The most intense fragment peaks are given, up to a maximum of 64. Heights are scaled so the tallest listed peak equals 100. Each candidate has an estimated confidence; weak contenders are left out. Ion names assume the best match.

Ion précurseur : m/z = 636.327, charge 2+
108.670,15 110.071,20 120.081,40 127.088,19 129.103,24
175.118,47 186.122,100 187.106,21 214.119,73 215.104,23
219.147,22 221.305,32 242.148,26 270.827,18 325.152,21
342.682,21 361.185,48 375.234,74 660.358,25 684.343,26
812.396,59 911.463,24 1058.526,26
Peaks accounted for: 175.12: y1, 375.23: y3, 684.34: y6, 812.40: y8, 911.46: y9, 1058.53: y10, 214.12: b2, 361.19: b3, 186.12: a2, 110.07: immonium H, 120.08: immonium F
Interpretation: NVFVGAHGN[Deamidated]SIR
Reliability: confident, 98%
Molecular formula: C55H86N18O17
Calculated monoisotopic mass: 1270.6418 Da
Bonds covered: 6 of 11
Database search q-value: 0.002
Protein's organism: Streptococcus pneumoniae

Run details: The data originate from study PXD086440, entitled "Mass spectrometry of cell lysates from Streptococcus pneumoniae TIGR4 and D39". Species in the dataset: Streptococcus pneumoniae TIGR4 and Streptococcus pneumoniae D39. Protease for the digest: trypsin. Fragment spectra were generated by HCD and measured on Q Exactive HF.